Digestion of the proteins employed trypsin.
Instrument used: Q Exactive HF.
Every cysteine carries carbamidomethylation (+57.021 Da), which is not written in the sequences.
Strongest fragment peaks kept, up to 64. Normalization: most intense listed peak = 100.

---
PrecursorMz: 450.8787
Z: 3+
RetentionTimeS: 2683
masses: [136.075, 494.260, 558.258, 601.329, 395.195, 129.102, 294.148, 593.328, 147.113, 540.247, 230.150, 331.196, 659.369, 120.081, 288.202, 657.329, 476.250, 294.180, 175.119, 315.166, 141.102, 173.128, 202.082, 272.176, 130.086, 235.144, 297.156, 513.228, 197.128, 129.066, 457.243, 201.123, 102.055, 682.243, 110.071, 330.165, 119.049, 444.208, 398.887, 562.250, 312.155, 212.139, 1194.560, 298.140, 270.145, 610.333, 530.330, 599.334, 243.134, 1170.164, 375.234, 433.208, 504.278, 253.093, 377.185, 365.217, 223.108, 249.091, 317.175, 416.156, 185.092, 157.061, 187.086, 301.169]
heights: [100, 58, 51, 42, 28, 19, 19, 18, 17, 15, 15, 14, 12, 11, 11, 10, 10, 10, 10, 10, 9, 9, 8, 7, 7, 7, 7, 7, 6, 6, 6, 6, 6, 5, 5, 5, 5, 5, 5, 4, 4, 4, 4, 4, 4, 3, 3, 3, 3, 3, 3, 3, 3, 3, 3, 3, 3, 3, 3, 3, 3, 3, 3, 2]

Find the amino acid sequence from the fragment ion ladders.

The precursor appears at m/z 450.8787 with charge 3+; its neutral mass is 1349.614 Da.

y series, read from the C-terminus, starting from water plus a proton (19.018):
y1 147.113: +128.095 = K
y2 294.148: +147.035 = M(+15.99)
y3 395.195: +101.047 = T
y4 558.258: +163.063 = Y
y5 657.329: +99.071 = V
Mass difference, last y ion to MH+: 693.29 = an open gap

The b ladder begins at 1.007 (a proton) and is read from the N-terminus:
b2 202.082: +201.075 = a gap that fits N + S (order open)
b3 315.166: +113.084 = L/I
b4 444.208: +129.042 = E

The complement of y 657.329 lies 250.09 from b 444.208: a gap that fits S + Y (order open)

Together the steps give (201.075 Da)LE(250.09 Da)VYTM(ox)K, with each open stretch written as its mass. Mass does not tell L from I, so L stands for either.

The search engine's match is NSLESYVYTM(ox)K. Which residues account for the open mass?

The gap of 201.075 is NS, calculated 201.075.
The gap of 250.09 is SY, calculated 250.095.
Peptide mass: 1349.617 Da (calculated).

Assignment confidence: near certain
Identified fragments:
147.113 → y1+
294.148 → y2+
395.195 → y3+
558.258 → y4+
657.329 → y5+
202.082 → b2+
315.166 → b3+
444.208 → b4+
129.102 → y1-H2O+
130.086 → y1-NH3+
230.150 → y2-CH4SO+
331.196 → y3-CH4SO+
377.185 → y3-H2O+
494.260 → y4-CH4SO+
540.247 → y4-H2O+
593.328 → y5-CH4SO+
297.156 → b3-H2O+
298.140 → b3-NH3+
513.228 → b5-H2O+
173.128 → SL-CO internal
201.123 → SL internal
243.134 → LE internal
249.091 → TM(ox) internal
312.155 → SLE-H2O internal
330.165 → SLE internal
102.055 → imm(E)
136.075 → imm(Y)